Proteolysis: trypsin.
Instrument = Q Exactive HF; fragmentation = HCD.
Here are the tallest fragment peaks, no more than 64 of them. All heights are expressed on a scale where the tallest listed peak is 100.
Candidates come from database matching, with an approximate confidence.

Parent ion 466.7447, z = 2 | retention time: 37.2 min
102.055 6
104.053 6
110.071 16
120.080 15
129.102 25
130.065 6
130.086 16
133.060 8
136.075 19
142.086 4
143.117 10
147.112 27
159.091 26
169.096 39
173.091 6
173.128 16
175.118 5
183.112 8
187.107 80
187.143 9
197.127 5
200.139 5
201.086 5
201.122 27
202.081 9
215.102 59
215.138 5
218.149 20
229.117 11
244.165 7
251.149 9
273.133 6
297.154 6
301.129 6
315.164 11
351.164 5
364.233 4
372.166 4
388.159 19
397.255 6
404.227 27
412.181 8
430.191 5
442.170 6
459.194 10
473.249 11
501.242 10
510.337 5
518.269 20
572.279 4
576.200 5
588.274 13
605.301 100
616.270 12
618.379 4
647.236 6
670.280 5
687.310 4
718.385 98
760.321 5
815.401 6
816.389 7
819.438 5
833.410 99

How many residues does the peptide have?
8 residues in total.

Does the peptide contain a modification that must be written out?
No.

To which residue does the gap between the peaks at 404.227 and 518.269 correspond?
The residue matching the gap of 114.042 is asparagine (N), residue mass 114.043.

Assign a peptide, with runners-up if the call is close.
VDISNWAK (almost certain, 99%)

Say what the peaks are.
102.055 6 unknown
104.053 6 unknown
110.071 16 unknown
120.080 15 unknown
129.102 25 y1-H2O
130.065 6 unknown
130.086 16 y1-NH3
133.060 8 unknown
136.075 19 unknown
142.086 4 unknown
143.117 10 unknown
147.112 27 y1
159.091 26 imm. W
169.096 39 unknown
173.091 6 unknown
173.128 16 unknown
175.118 5 unknown
183.112 8 unknown
187.107 80 a2
187.143 9 unknown
197.127 5 unknown
200.139 5 y2-H2O
201.086 5 unknown
201.122 27 y2-NH3
202.081 9 internal SN
215.102 59 b2
215.138 5 unknown
218.149 20 y2
229.117 11 internal DI
244.165 7 unknown
251.149 9 unknown
273.133 6 internal NW-CO
297.154 6 internal ISN-H2O
301.129 6 internal NW
315.164 11 internal ISN
351.164 5 unknown
364.233 4 unknown
372.166 4 internal NWA
388.159 19 internal SNW
397.255 6 unknown
404.227 27 y3
412.181 8 unknown
430.191 5 internal DISN
442.170 6 unknown
459.194 10 internal SNWA
473.249 11 unknown
501.242 10 y4-NH3
510.337 5 unknown
518.269 20 y4
572.279 4 unknown
576.200 5 unknown
588.274 13 y5-NH3
605.301 100 y5
616.270 12 unknown
618.379 4 unknown
647.236 6 unknown
670.280 5 unknown
687.310 4 unknown
718.385 98 y6
760.321 5 unknown
815.401 6 y7-H2O
816.389 7 y7-NH3
819.438 5 unknown
833.410 99 y7

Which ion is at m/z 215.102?
m/z 215.102 corresponds to b2, i.e. the first 2 residues (VD), charge 1+.